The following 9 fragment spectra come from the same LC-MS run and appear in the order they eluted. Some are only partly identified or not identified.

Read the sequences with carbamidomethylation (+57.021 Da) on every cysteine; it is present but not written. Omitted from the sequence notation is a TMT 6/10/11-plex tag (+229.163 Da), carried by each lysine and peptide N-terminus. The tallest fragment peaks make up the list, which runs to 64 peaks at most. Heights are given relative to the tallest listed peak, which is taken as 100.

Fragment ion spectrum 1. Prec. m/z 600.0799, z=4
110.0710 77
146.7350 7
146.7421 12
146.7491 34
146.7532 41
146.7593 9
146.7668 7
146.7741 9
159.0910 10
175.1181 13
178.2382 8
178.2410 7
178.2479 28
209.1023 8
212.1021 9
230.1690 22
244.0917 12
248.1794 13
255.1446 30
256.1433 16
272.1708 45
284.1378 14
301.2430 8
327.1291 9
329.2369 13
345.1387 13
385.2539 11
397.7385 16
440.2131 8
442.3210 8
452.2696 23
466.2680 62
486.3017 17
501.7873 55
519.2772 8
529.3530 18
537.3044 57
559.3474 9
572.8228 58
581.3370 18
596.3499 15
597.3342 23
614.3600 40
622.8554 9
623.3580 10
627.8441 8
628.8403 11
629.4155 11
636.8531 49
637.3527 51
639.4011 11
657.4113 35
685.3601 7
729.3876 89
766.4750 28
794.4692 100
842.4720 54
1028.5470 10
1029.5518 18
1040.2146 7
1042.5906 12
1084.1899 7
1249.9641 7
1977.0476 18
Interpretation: VLSQHHAAAQPWIN(+0.98)QTIPR
Certainty: 0.99
Peak annotations: 110.0710 -> Imm-H, 159.0910 -> Imm-W, 175.1181 -> y1, 209.1023 -> int. HA, 230.1690 -> whole tag, 244.0917 -> int. N(+0.98)Q, 255.1446 -> y2-NH3, 256.1433 -> int. PW-CO, 272.1708 -> y2, 284.1378 -> int. PW, 301.2430 -> a1, 327.1291 -> int. N(+0.98)QT-H2O, 329.2369 -> b1, 345.1387 -> int. N(+0.98)QT, 385.2539 -> y3, 397.7385 -> b5 2+, 442.3210 -> b2, 466.2680 -> b6 2+, 486.3017 -> y4, 501.7873 -> b7 2+, 519.2772 -> b12 3+, 529.3530 -> b3, 537.3044 -> b8 2+, 572.8228 -> b9 2+, 596.3499 -> y5-H2O, 597.3342 -> y5-NH3, 614.3600 -> y5, 627.8441 -> b10-H2O 2+, 629.4155 -> a4, 636.8531 -> b10 2+, 637.3527 -> b10 2+ M+1, 639.4011 -> b4-H2O, 657.4113 -> b4, 729.3876 -> y6, 766.4750 -> a5, 794.4692 -> b5, 842.4720 -> y7, 1028.5470 -> y8

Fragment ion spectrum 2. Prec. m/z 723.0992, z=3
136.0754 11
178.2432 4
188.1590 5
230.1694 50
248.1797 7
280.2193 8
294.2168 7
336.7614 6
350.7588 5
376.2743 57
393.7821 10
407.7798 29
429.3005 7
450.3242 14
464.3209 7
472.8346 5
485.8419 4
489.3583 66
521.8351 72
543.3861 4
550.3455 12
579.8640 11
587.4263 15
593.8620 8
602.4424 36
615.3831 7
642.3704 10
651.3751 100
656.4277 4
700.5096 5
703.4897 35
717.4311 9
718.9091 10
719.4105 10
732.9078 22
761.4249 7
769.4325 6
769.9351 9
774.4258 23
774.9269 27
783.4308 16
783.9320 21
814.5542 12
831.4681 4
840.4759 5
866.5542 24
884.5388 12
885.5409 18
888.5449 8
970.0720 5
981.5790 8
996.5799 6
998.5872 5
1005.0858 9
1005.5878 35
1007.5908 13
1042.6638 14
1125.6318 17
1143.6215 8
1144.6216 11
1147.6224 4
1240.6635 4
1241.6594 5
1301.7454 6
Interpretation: KLNLDGSN(+0.98)YTLLK
Certainty: 0.99
Peak annotations: 136.0754 -> Imm-Y, 230.1694 -> whole tag, 294.2168 -> b1 2+, 350.7588 -> b2 2+, 376.2743 -> y1, 407.7798 -> b3 2+, 464.3209 -> b4 2+, 489.3583 -> y2, 521.8351 -> b5 2+, 550.3455 -> b6 2+, 587.4263 -> b1, 593.8620 -> b7 2+, 602.4424 -> y3, 642.3704 -> b8-H2O 2+, 651.3751 -> b8 2+, 700.5096 -> b2, 703.4897 -> y4, 717.4311 -> parent-NH3 3+, 732.9078 -> b9 2+, 774.4258 -> b10-H2O 2+, 774.9269 -> b10-H2O 2+ M+1, 783.4308 -> b10 2+, 783.9320 -> b10 2+ M+1, 814.5542 -> b3, 866.5542 -> y5, 981.5790 -> y6, 1042.6638 -> b5, 1125.6318 -> y8, 1240.6635 -> y9, 1241.6594 -> y9 M+1, 1301.7454 -> b8

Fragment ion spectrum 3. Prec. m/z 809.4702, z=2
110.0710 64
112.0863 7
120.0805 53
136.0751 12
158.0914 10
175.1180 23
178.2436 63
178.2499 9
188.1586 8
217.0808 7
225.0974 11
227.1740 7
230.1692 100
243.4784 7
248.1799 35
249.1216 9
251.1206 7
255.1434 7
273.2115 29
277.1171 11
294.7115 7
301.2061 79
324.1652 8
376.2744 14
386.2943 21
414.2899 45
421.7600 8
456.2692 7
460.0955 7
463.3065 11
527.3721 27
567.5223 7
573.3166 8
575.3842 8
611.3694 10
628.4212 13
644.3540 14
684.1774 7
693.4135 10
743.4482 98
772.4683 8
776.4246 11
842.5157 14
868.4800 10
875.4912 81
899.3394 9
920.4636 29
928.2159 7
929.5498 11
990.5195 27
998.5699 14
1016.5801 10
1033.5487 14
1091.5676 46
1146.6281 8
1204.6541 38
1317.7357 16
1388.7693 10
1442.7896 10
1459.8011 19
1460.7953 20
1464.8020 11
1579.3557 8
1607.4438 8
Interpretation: ALLTN(+0.98)VSSVALGSR
Certainty: 0.99
Peak annotations: 112.0863 -> Imm-R-NH3, 158.0914 -> y1-NH3, 175.1180 -> y1, 217.0808 -> int. TN(+0.98), 227.1740 -> int. LL, 230.1692 -> whole tag, 273.2115 -> a1, 301.2061 -> b1, 386.2943 -> a2, 414.2899 -> b2, 527.3721 -> b3, 628.4212 -> b4, 743.4482 -> b5, 776.4246 -> y8, 842.5157 -> b6, 875.4912 -> y9, 929.5498 -> b7, 990.5195 -> y10, 998.5699 -> b8-H2O, 1016.5801 -> b8, 1091.5676 -> y11, 1204.6541 -> y12, 1317.7357 -> y13

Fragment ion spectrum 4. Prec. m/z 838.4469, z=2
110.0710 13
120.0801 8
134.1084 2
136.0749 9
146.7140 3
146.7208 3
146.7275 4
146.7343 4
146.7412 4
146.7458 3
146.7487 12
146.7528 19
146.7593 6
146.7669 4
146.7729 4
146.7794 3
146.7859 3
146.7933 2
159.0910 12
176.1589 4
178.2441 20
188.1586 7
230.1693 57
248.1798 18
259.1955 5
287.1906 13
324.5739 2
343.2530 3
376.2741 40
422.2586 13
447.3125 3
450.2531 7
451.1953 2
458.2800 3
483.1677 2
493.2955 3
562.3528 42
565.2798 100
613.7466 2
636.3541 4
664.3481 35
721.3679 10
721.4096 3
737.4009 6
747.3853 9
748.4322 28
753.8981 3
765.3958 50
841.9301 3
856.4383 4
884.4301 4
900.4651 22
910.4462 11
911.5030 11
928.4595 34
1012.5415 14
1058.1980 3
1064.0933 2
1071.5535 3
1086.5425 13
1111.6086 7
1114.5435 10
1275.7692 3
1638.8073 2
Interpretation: GYN(+0.98)VTYWWK
Certainty: 0.99
Peak annotations: 136.0749 -> Imm-Y, 159.0910 -> Imm-W, 230.1693 -> whole tag, 259.1955 -> a1, 287.1906 -> b1, 376.2741 -> y1, 422.2586 -> a2, 450.2531 -> b2, 451.1953 -> int. TYW, 562.3528 -> y2, 565.2798 -> b3, 636.3541 -> a4, 664.3481 -> b4, 737.4009 -> a5, 747.3853 -> b5-H2O, 748.4322 -> y3, 765.3958 -> b5, 900.4651 -> a6, 910.4462 -> b6-H2O, 911.5030 -> y4, 928.4595 -> b6, 1012.5415 -> y5, 1086.5425 -> a7, 1111.6086 -> y6, 1114.5435 -> b7

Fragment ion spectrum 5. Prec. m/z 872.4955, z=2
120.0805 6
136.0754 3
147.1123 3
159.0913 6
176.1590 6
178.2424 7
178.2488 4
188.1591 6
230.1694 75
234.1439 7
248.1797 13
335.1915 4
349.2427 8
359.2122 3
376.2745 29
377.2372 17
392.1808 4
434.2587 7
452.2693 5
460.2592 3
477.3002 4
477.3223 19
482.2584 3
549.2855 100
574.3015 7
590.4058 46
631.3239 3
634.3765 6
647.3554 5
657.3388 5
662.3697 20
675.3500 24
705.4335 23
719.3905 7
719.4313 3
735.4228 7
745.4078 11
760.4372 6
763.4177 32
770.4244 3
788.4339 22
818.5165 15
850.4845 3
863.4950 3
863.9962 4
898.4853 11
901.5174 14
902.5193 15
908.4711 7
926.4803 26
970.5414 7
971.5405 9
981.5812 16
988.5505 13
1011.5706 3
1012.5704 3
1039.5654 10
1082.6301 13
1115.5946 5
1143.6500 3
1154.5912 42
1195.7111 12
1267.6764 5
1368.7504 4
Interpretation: FGN(+0.98)LTYLN(+0.98)LTK
Certainty: 0.99
Peak annotations: 120.0805 -> Imm-F, 136.0754 -> Imm-Y, 230.1694 -> whole tag, 349.2427 -> a1, 376.2745 -> y1, 377.2372 -> b1, 392.1808 -> int. YLN(+0.98), 434.2587 -> b2, 477.3223 -> y2, 549.2855 -> b3, 590.4058 -> y3, 634.3765 -> a4, 647.3554 -> y9-NH3 2+, 662.3697 -> b4, 705.4335 -> y4, 735.4228 -> a5, 745.4078 -> b5-H2O, 763.4177 -> b5, 818.5165 -> y5, 863.4950 -> parent-H2O 2+, 863.9962 -> parent-H2O 2+ M+1, 898.4853 -> a6, 908.4711 -> b6-H2O, 926.4803 -> b6, 981.5812 -> y6, 1011.5706 -> a7, 1012.5704 -> a7 M+1, 1039.5654 -> b7, 1082.6301 -> y7, 1154.5912 -> b8, 1195.7111 -> y8, 1267.6764 -> b9

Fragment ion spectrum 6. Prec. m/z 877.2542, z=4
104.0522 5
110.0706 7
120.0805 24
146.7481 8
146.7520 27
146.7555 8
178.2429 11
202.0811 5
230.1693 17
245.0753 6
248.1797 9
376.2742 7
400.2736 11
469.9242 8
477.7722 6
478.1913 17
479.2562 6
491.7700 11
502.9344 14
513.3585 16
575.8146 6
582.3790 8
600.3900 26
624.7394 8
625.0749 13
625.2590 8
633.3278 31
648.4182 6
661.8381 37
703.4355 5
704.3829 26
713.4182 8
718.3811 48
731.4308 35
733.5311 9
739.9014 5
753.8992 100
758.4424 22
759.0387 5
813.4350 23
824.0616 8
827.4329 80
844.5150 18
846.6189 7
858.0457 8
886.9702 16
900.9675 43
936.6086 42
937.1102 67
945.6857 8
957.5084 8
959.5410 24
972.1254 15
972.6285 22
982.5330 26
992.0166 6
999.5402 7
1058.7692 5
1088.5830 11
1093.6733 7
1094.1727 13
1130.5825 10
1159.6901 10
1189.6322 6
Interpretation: AVISMLN(+0.98)ETMNEAPEETKIVIKK
Certainty: 0.90
Peak annotations: 104.0522 -> Imm-M, 230.1693 -> whole tag, 376.2742 -> y1, 400.2736 -> b2, 513.3585 -> b3, 582.3790 -> b4-H2O, 600.3900 -> b4, 624.7394 -> y10 3+, 625.0749 -> y10 3+ M+1, 648.4182 -> y11 3+, 703.4355 -> a5, 713.4182 -> b5-H2O, 731.4308 -> b5, 733.5311 -> y2, 759.0387 -> y7 2+, 844.5150 -> b6, 846.6189 -> y3, 936.6086 -> y10 2+, 937.1102 -> y10 2+ M+1, 945.6857 -> y4, 959.5410 -> b7, 972.1254 -> y11 2+, 972.6285 -> y11 2+ M+1, 1058.7692 -> y5, 1088.5830 -> b8, 1093.6733 -> y13 2+, 1094.1727 -> y13 2+ M+1, 1189.6322 -> b9

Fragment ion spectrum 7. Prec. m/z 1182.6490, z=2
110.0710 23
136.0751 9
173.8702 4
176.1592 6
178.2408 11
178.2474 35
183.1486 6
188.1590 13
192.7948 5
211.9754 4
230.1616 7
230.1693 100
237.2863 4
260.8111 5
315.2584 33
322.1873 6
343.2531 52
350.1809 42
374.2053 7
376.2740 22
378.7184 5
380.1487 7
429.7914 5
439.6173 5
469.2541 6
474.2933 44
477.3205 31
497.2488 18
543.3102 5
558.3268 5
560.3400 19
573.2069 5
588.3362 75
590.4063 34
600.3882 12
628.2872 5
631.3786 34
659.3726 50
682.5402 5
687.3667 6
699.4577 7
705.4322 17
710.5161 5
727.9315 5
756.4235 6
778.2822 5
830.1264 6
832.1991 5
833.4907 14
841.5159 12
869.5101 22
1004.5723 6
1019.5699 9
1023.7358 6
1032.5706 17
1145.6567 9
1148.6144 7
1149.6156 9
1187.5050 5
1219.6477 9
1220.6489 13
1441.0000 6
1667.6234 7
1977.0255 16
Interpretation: LMNAPLYLAEWQN(+0.98)ITK
Certainty: 0.98
Peak annotations: 136.0751 -> Imm-Y, 230.1693 -> whole tag, 315.2584 -> a1, 343.2531 -> b1, 374.2053 -> int. PLY, 376.2740 -> y1, 474.2933 -> b2, 477.3205 -> y2, 558.3268 -> int. PLYLA, 560.3400 -> a3, 588.3362 -> b3, 590.4063 -> y3, 631.3786 -> a4, 659.3726 -> b4, 687.3667 -> int. PLYLAE, 705.4322 -> y4, 756.4235 -> b5, 833.4907 -> y5, 841.5159 -> a6, 869.5101 -> b6, 1004.5723 -> a7, 1019.5699 -> y6, 1032.5706 -> b7, 1145.6567 -> b8, 1148.6144 -> y7, 1149.6156 -> y7 M+1, 1219.6477 -> y8

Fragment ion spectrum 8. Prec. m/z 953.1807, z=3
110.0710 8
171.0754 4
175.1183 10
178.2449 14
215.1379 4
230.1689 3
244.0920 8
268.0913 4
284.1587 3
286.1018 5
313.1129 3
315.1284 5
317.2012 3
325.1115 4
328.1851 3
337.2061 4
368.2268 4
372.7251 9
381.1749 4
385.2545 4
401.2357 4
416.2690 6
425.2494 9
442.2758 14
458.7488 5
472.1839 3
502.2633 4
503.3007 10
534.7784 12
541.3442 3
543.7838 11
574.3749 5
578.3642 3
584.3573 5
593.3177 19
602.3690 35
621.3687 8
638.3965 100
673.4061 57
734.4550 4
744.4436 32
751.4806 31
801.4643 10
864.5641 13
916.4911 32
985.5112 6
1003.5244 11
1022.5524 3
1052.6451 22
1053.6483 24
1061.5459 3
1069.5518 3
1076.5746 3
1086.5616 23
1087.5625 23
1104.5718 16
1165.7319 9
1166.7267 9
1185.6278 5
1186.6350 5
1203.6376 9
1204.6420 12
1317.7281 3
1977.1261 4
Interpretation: SVSVAAGDSTVLN(+0.98)CTLTSLLPVGPIR
Certainty: 0.70
Other candidates: SVSVAAGDSTVLNCTLTSLLPVGPIR via the M+1 peak, 0.20
Peak annotations (first sequence): 175.1183 -> y1, 215.1379 -> int. TL, 230.1689 -> whole tag, 244.0920 -> int. AGD, 315.1284 -> int. AAGD, 317.2012 -> b1, 328.1851 -> int. VLN(+0.98), 368.2268 -> y3-NH3, 385.2545 -> y3, 401.2357 -> int. STVL, 416.2690 -> b2, 425.2494 -> y4-NH3, 442.2758 -> y4, 503.3007 -> b3, 541.3442 -> y5, 574.3749 -> a4, 584.3573 -> b4-H2O, 602.3690 -> b4, 621.3687 -> y6-NH3, 638.3965 -> y6, 673.4061 -> b5, 734.4550 -> y7-NH3, 744.4436 -> b6, 751.4806 -> y7, 801.4643 -> b7, 864.5641 -> y8, 916.4911 -> b8, 985.5112 -> b9-H2O, 1003.5244 -> b9, 1052.6451 -> y10, 1053.6483 -> y10 M+1, 1076.5746 -> a10, 1086.5616 -> b10-H2O, 1087.5625 -> b10-H2O M+1, 1104.5718 -> b10, 1165.7319 -> y11, 1166.7267 -> y11 M+1, 1185.6278 -> b11-H2O, 1186.6350 -> b11-H2O M+1, 1203.6376 -> b11, 1204.6420 -> b11 M+1

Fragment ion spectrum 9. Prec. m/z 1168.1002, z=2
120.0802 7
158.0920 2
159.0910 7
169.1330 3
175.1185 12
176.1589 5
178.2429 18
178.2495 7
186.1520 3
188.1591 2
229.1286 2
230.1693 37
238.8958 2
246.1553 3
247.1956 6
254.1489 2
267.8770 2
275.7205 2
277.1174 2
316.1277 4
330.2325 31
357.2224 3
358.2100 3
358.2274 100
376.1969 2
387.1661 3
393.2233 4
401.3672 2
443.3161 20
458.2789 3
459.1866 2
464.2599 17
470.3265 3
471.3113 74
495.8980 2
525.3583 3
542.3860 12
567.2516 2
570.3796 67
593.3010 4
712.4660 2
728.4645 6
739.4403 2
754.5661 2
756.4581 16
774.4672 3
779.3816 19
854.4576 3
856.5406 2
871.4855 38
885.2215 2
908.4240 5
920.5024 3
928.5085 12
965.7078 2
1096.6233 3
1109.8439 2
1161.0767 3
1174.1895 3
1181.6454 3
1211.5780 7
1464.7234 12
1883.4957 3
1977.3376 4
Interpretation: QIVWN(+0.98)GPVGVFEWEAFAR
Certainty: 0.99
Peak annotations: 120.0802 -> Imm-F, 158.0920 -> y1-NH3, 159.0910 -> Imm-W, 175.1185 -> y1, 229.1286 -> y2-NH3, 230.1693 -> whole tag, 246.1553 -> y2, 254.1489 -> int. GPV, 277.1174 -> int. FE, 316.1277 -> int. EW, 330.2325 -> a1, 358.2274 -> b1, 376.1969 -> y3-NH3, 387.1661 -> int. WEA, 393.2233 -> y3, 443.3161 -> a2, 464.2599 -> y4, 471.3113 -> b2, 542.3860 -> a3, 570.3796 -> b3, 593.3010 -> y5, 728.4645 -> a4, 756.4581 -> b4, 779.3816 -> y6, 854.4576 -> b5-NH3, 871.4855 -> b5, 908.4240 -> y7, 928.5085 -> b6, 1181.6454 -> b9, 1211.5780 -> y10, 1464.7234 -> y13

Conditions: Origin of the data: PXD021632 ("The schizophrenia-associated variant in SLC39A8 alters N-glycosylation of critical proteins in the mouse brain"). The sample analysed here came from Mus musculus. Sample conditions: material: cerebral cortex; time: adult; extract: N-glycopeptides (HILIC and multi-lectin enrichment, PNGase F deglycosylated); fraction: 13. The protein sample was treated with trypsin for digestion. Spectra from Orbitrap Fusion Lumos, fragmentation method HCD.